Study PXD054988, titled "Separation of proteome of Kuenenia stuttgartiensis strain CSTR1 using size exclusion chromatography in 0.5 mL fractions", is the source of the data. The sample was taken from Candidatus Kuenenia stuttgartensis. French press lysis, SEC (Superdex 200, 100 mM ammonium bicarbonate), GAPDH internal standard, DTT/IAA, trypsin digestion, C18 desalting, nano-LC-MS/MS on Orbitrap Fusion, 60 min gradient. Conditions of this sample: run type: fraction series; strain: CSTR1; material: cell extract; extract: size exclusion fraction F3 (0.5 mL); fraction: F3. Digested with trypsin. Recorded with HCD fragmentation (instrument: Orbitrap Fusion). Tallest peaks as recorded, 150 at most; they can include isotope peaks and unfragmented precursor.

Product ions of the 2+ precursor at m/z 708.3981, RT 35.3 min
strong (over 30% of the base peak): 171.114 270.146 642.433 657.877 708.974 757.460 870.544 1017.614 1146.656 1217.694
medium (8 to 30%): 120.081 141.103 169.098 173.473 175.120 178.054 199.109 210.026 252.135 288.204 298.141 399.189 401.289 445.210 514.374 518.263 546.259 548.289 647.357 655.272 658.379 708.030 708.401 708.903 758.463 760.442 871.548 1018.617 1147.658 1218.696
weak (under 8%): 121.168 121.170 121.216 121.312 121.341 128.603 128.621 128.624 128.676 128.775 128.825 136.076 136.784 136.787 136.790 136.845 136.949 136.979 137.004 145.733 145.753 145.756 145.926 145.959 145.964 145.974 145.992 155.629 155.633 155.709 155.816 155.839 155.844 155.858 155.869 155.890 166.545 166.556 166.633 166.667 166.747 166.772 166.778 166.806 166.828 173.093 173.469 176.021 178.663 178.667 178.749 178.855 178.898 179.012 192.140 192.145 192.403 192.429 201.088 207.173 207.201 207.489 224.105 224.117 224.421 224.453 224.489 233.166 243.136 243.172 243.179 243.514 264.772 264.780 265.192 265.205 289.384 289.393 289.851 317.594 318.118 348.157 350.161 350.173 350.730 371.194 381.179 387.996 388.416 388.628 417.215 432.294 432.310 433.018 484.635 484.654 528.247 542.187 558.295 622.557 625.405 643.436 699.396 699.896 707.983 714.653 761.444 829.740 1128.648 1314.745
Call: TPAEFIDQLLLR
Chance of being right: 99%
Monoisotopic mass: 1414.7820 Da; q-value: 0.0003; Species: Kuenenia stuttgartiensis; Precursor neutral mass: 1414.782 Da; Stretches of unproven order: none
Fragment ions: y1 at 175.12, y2 at 288.20, y3 at 401.29, y4 at 514.37, y5 at 642.43, y6 at 757.46, y7 at 870.54, y8 at 1017.61, y9 at 1146.66, y10 at 1217.69, y11 at 1314.75, y11++ at 657.88, b2 at 199.11, b3 at 270.15, b4 at 399.19, b5 at 546.26, y5-NH3 at 625.41, y9-H2O at 1128.65, b3-H2O at 252.14, b4-H2O at 381.18, b5-H2O at 528.25, a2 at 171.11, a4 at 371.19, a5 at 518.26, parent-H2O++ at 699.40, parent++ at 708.40, internal PA-CO at 141.10, internal PA at 169.10, internal AE-CO at 173.09, internal AE at 201.09, internal PAE at 298.14, internal AEF at 348.16, internal PAEF at 445.21, internal PAEFI at 558.30, F immonium at 120.08, y5 M+1 at 643.44, y11++ M+1 at 658.38, parent-H2O++ M+1 at 699.90, parent++ M+1 at 708.90, y6 M+1 at 758.46, y7 M+1 at 871.55, y8 M+1 at 1018.62, y9 M+1 at 1147.66, y10 M+1 at 1218.70